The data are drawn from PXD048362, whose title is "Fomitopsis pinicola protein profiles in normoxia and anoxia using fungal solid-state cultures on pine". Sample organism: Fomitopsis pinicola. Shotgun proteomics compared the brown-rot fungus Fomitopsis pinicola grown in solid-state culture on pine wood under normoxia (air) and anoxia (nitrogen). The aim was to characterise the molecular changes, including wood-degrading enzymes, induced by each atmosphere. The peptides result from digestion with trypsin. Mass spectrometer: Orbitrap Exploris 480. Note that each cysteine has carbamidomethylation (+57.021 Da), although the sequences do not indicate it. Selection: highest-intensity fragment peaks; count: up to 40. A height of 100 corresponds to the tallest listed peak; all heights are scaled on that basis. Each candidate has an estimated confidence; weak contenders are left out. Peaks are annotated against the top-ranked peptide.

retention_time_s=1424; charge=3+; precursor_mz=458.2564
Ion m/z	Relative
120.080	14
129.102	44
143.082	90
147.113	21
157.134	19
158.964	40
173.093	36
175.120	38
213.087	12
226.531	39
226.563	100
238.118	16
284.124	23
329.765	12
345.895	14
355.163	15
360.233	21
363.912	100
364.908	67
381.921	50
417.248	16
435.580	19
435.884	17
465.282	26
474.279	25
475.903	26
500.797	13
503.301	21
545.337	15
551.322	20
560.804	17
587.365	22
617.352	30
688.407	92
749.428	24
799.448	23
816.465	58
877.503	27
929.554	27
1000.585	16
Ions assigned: y1 at 147.113; y3 at 360.233; y4 at 474.279; y5 at 587.365; y6 at 688.407; y7 at 816.465; y8 at 929.554; y8^2 at 465.282; y9 at 1000.585; y9^2 at 500.797; y10^2 at 551.322; b2 at 143.082; y1-H2O at 129.102; y7-NH3 at 799.448; b4-H2O at 355.163
ID: AAETALQTLNGRK 0.99
Modifications: none
Molecular formula: C57H101N19O20
Calculated mass: 1371.7470 Da
Explained intensity: 39%
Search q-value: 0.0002
Observed mass: 1371.747 Da
Residues whose order the peaks leave open: G11-R12